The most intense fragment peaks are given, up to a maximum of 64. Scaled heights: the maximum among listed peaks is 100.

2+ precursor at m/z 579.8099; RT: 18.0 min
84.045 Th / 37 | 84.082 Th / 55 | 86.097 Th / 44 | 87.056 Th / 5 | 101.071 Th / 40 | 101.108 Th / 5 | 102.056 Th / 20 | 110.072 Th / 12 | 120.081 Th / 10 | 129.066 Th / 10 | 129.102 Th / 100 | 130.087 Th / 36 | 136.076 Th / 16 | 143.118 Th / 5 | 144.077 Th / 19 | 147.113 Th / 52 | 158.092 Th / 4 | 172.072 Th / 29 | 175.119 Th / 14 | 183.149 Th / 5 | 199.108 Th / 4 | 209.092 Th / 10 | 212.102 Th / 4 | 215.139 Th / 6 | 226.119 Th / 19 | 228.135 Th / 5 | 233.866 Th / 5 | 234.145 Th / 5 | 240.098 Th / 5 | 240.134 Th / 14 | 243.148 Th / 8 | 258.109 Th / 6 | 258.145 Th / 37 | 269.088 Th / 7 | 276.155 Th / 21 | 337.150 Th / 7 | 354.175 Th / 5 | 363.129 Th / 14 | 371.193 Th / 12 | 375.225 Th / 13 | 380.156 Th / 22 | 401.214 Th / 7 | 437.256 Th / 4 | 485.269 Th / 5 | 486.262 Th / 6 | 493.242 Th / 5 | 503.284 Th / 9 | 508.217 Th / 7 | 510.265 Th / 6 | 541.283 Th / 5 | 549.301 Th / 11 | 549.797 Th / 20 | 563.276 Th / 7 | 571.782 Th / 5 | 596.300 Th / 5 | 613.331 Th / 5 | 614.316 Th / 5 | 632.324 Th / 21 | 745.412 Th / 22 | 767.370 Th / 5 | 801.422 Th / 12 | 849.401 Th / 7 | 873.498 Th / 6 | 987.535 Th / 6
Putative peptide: [Carbamyl]-QNKLEQVEK - 0.99
Modified residues: carbamylation on the N-terminus | Formula: C48H83N15O18 | Calculated monoisotopic mass: 1157.6041 Da | Mass error: +1.0 ppm | Protein: ATP synthase peripheral stalk subunit OSCP, mitochondrial (ATP5PO, P48047) | Protein positions: 52-60 | Protein's organism: Homo sapiens | Order taken from the database: none
Fragment matches: 84.045 (immonium E-H2O); 84.082 (immonium K-NH3); 86.097 (immonium L/I); 87.056 (immonium N); 101.071 (immonium Q); 101.108 (immonium K); 102.056 (immonium E); 129.102 (y1-H2O); 130.087 (y1-NH3); 144.077 (a1); 147.113 (y1); 172.072 (b1); 258.145 (y2-H2O); 269.088 (b2-NH3); 276.155 (y2); 371.193 (internal-LEQ); 375.225 (y3); 437.256 (y7++); 485.269 (y4-H2O); 486.262 (y4-NH3); 503.284 (y4); 510.265 (b4-NH3); 614.316 (y5-H2O); 632.324 (y5); 745.412 (y6); 767.370 (b6-NH3); 873.498 (y7); 987.535 (y8)

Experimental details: The sample comes from Homo sapiens. Sample conditions: material: lung tissue; clinical group: adjacent non-tumor lung; method: label-free LC-MS/MS, Q Exactive, basic reversed-phase fractionation; fraction: bRPLC fraction 03. Proteins were cut into peptides with trypsin. Peptides were fragmented with HCD.